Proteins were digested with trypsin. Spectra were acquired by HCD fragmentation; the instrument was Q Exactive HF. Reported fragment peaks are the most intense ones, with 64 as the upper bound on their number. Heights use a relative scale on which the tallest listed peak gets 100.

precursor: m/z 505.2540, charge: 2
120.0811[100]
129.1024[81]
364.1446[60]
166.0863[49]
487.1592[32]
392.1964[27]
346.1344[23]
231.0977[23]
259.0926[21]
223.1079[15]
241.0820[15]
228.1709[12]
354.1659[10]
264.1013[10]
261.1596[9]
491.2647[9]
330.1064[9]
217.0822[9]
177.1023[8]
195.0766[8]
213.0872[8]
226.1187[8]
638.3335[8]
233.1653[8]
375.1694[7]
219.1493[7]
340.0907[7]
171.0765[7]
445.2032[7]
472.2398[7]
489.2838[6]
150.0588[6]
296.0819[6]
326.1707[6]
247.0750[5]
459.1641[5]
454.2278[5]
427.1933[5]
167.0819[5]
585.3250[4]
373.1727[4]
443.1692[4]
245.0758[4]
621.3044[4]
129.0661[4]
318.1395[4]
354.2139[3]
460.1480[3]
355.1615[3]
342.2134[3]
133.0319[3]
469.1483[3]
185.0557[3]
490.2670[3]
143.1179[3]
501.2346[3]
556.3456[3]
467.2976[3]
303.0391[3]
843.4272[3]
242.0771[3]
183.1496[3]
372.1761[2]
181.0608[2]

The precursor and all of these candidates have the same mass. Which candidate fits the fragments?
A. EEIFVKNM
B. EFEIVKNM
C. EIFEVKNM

A.

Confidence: confident, 99%
Fragment assignments: y1 +M at 150.0588; y2 +N at 264.1013; y3 +K at 392.1964; y4 +V at 491.2647; y5 +F at 638.3335; b2 +EE at 259.0926; b3 +I at 372.1761; y2-NH3 at 247.0750; y3-NH3 at 375.1694; y5-NH3 at 621.3044; b2-H2O at 241.0820; b3-H2O at 354.1659; b4-H2O at 501.2346; b7-NH3 at 843.4272; a2 at 231.0977; VKN internal at 342.2134; FVKN internal at 489.2838; Imm-F at 120.0811